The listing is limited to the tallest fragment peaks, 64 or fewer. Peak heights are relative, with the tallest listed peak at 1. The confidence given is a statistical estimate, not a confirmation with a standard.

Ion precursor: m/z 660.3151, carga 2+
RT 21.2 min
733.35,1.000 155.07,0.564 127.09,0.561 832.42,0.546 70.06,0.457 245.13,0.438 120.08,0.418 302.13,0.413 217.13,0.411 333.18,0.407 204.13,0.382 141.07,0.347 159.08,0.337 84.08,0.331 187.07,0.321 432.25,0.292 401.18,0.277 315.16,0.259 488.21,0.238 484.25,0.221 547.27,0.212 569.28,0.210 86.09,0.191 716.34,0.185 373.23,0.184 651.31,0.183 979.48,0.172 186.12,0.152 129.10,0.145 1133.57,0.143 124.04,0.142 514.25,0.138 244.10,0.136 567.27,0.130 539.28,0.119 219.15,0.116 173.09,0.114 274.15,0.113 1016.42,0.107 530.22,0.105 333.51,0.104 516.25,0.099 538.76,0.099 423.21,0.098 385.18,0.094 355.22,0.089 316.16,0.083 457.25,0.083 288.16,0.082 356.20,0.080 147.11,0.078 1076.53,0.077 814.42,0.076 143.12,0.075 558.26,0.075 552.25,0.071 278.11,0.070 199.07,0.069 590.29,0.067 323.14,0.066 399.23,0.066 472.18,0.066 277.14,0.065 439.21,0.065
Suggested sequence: GEGPFVWDVEGK
Match probability: 0.99
Mods: none
Calculated mass: 1318.6194 Da
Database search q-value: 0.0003
Protein match: Ornithine aminotransferase, mitochondrial (410582, A0A7M7IW91)
Location: 54-65
Taxon: Apis mellifera
Order taken from the database: G1-E2
Assigned peaks:
  70.06 P immonium
  120.08 F immonium
  129.10 y(1)-H2O
  147.11 y(1)
  159.08 a(2)
  186.12 y(2)-H2O
  187.07 b(2)
  204.13 y(2)
  217.13 PF-CO internal
  244.10 b(3)
  245.13 PF internal
  315.16 y(3)-H2O
  316.16 y(3)-NH3
  323.14 b(4)-H2O
  333.18 y(3)
  401.18 VWD internal
  432.25 y(4)
  488.21 b(5)
  530.22 WDVE internal
  538.76 y(9)++
  547.27 y(5)
  558.26 y(10)-H2O++
  567.27 y(10)++
  569.28 b(6)-H2O
  651.31 p-H2O++
  716.34 y(6)-NH3
  733.35 y(6)
  814.42 y(7)-H2O
  832.42 y(7)
  979.48 y(8)
  1076.53 y(9)
  1133.57 y(10)

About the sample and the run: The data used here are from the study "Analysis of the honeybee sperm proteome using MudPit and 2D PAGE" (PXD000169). Sample origin: Apis mellifera. The sample: material: sperm; time: adult male, 2-3 weeks after emergence; method: MudPIT, strong cation exchange then C18, Agilent QTOF. Digestion of the proteins employed trypsin.